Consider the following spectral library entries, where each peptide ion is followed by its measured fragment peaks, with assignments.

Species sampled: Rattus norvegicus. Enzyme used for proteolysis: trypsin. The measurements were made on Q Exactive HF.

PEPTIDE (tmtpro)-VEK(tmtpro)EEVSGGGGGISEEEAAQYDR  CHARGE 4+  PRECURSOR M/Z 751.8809
(175.119 11%) [y1]|(189.087 4%) [internal SE-CO]|(217.082 6%) [internal SE]|(241.082 3%) [internal EE-H2O]|(259.092 4%) [internal EE]|(290.146 3%) [y2]
(404.283 3%) [b1]|(453.209 9%) [y3]|(581.268 11%) [y4]|(652.305 21%) [y5]|(723.342 22%) [y6]|(852.384 18%) [y7]
(963.415 3%) [y8-H2O]|(965.627 5%) [b3]|(981.427 16%) [y8]|(1094.670 9%) [b4]|(1110.470 7%) [y9]|(1197.501 20%) [y10]
(1223.712 30%) [b5]|(1294.787 4%) [a6]|(1322.781 34%) [b6]|(1391.803 7%) [b7-H2O]|(1409.813 16%) [b7]|(1448.824 4%) [b8-H2O]
(1466.835 9%) [b8]|(1502.792 4%)|(1523.856 13%) [b9]|(1538.799 3%)|(1580.877 13%) [b10]|(1637.899 23%) [b11]
(1666.926 7%) [a12]|(1676.910 6%) [b12-H2O]|(1694.919 100%) [b12]|(1762.000 3%)|(1780.009 10%) [a13]|(1808.003 20%) [b13]
(1877.025 9%) [b14-H2O]|(1895.037 9%) [b14]|(2006.069 4%) [b15-H2O]|(2024.079 5%) [b15]
Reliability: 99%

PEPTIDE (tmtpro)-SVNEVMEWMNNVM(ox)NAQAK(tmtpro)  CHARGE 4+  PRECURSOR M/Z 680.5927
(110.071 5%)|(120.081 6%)|(159.092 33%) [immonium W]|(169.134 4%)|(229.093 5%) [internal NN]|(230.170 4%)
(261.087 11%)|(305.214 5%) [tag ion]|(328.161 5%) [internal NNV]|(392.247 7%) [b1]|(418.298 4%)|(451.320 46%) [y1]
(491.315 13%) [b2]|(517.367 8%)|(522.357 45%) [y2]|(550.389 15%)|(555.357 4%)|(605.358 28%) [b3]
(632.406 6%) [y3-H2O]|(633.389 10%) [y3-NH3]|(650.416 27%) [y3]|(702.425 4%)|(706.406 8%) [a4]|(717.374 7%) [b4-NH3]
(721.453 11%) [y4]|(734.401 100%) [b4]|(805.474 6%) [a5]|(833.469 58%) [b5]|(835.495 12%) [y5]|(839.403 4%)
(857.414 17%)|(918.533 8%) [y6-CH4SO]|(964.509 21%) [b6]|(982.531 8%) [y6]|(1053.536 8%)|(1059.547 4%)
(1093.552 36%) [b7]|(1152.604 4%)|(1223.641 4%)|(1279.631 5%) [b8]
Reliability: 90%
Competing matches: (tmtpro)-SVNEVMEWM(ox)NNVMNAQAK(tmtpro) [5%]

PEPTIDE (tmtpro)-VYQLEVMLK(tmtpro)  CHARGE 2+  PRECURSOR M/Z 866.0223
(110.071 13%)|(120.081 9%)|(136.076 7%) [immonium Y]|(141.102 5%)|(169.097 5%)|(230.170 17%)
(233.180 8%)|(305.215 17%) [tag ion]|(323.225 12%)|(376.288 15%) [a1]|(388.288 5%)|(404.283 41%) [b1]
(418.299 5%)|(451.320 36%) [y1]|(508.342 5%)|(564.404 20%) [y2]|(567.346 18%) [b2]|(667.411 5%) [a3]
(695.404 26%) [b3]|(695.446 27%) [y3]|(794.514 19%) [y4]|(808.490 21%) [b4]|(923.556 17%) [y5]|(937.532 44%) [b5]
(1036.595 35%) [b6]|(1104.587 5%)|(1164.699 7%) [y7]|(1167.640 27%) [b7]|(1279.727 5%)|(1280.727 13%) [b8]
(1327.764 20%) [y8]|(1501.878 5%)|(1557.901 7%)|(1569.904 44%)|(1573.917 61%)|(1605.852 5%)
(1630.942 6%)|(1731.039 100%) [precursor]|(1901.010 15%)|(2014.092 8%)
Reliability: 99%